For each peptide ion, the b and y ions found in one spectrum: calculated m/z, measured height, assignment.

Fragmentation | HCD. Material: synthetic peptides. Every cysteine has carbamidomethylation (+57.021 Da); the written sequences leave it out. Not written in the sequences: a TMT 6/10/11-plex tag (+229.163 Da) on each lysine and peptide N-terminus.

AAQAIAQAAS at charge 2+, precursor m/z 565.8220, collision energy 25
106.050 2 y1
177.087 9 y2
248.124 7 y3
376.183 7 y4
447.220 5 y5
500.303 7 b3
560.304 5 y6
571.340 66 b4
684.424 100 b5
755.461 57 b6
883.520 34 b7
954.557 11 b8

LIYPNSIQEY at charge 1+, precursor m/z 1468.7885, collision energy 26
343.254 15 b1
439.182 2 y3
456.338 39 b2
619.402 100 b3
716.454 2 b4
830.497 18 b5
850.394 55 y7
917.529 30 b6
1013.457 36 y8
1030.613 60 b7
1126.542 6 y9
1158.672 36 b8
1287.715 55 b9

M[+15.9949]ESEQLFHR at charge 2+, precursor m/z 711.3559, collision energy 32
175.119 100 y1
312.178 17 y2
377.206 9 b1
459.246 9 y3
506.248 12 b2
572.330 6 y4
593.280 4 b3
624.300 5 b8^2
700.389 35 y5
722.323 10 b4
829.432 6 y6
850.381 11 b5
916.464 32 y7
963.465 12 b6
1045.506 29 y8
1110.534 18 b7
1247.593 17 b8

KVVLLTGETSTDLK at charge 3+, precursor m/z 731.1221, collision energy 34
343.752 23 b2^2
376.276 77 y1
393.286 69 b3^2
449.828 100 b4^2
489.360 69 y2
506.370 92 b5^2
556.894 62 b6^2
585.405 31 b7^2
604.387 31 y3
649.926 77 b8^2
686.497 8 b2
700.450 38 b9^2
705.434 31 y4
743.966 8 b10^2
792.466 38 y5
852.003 31 b12^2
893.514 31 y6
898.649 15 b4
1011.733 8 b5
1022.557 8 y7
1079.578 23 y8
1180.626 15 y9

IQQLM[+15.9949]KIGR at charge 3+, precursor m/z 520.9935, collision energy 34
175.119 100 y1
232.140 26 y2
343.254 72 b1
345.224 21 y3
351.745 33 y4^2
471.313 79 b2
481.805 8 y6^2
599.371 92 b3
608.878 59 b6^2
609.863 44 y8^2
665.420 36 b7^2
693.931 38 b8^2

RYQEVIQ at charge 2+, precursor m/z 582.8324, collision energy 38
147.076 49 y1
260.160 18 y2
386.271 4 b1
403.722 100 b4^2
453.256 61 b5^2
509.798 27 b6^2
549.335 4 b2
677.393 3 b3
806.436 35 b4
905.504 30 b5
1018.588 8 b6

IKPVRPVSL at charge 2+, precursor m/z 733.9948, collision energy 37
132.102 2 y1
219.134 11 y2
343.254 46 b1
415.255 18 y4
448.820 19 b4^2
526.871 100 b5^2
562.871 17 y8^2
571.356 10 y5
575.397 7 b6^2
624.931 18 b7^2
668.447 27 b8^2
670.425 3 y6
700.512 52 b2
767.477 50 y7
797.565 2 b3
896.633 10 b4
1052.734 3 b5
1124.735 35 y8